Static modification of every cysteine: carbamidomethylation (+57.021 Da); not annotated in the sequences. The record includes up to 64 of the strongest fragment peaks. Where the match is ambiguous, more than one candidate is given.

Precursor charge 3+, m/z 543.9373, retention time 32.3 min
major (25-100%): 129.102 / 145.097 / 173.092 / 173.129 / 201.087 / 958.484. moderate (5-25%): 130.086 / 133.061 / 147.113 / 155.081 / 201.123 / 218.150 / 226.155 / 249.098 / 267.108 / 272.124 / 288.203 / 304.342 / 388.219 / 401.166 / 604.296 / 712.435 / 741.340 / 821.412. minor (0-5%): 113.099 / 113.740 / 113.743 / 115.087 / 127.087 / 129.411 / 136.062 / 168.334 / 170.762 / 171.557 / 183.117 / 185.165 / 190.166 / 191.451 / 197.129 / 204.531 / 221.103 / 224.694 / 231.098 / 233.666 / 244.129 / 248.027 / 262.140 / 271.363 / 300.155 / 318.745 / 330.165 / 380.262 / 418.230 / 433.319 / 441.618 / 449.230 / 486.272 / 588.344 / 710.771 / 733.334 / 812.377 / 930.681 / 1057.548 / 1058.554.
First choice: TAAEAEVPKEGEAEAK (very high)
Error: +0.4 ppm; Matched intensity: 63%; Precursor neutral mass: 1628.790 Da
Annotation: y1 = 147.113, y2 = 218.150, y4 = 418.230, y6 = 604.296, y7 = 733.334, y9 = 958.484, y10 = 1057.548, b2 = 173.092, b3 = 244.129, y1-H2O = 129.102, y1-NH3 = 130.086, y2-NH3 = 201.123, y3-NH3 = 330.165, b2-H2O = 155.081, a2 = 145.097, int VP = 197.129, int AE = 201.087, int PK = 226.155, int AAE = 272.124, int AEV = 300.155, int AEAE = 401.166, y10 isotope = 1058.554

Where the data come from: The proteins had been digested by trypsin. Spectra from Q Exactive.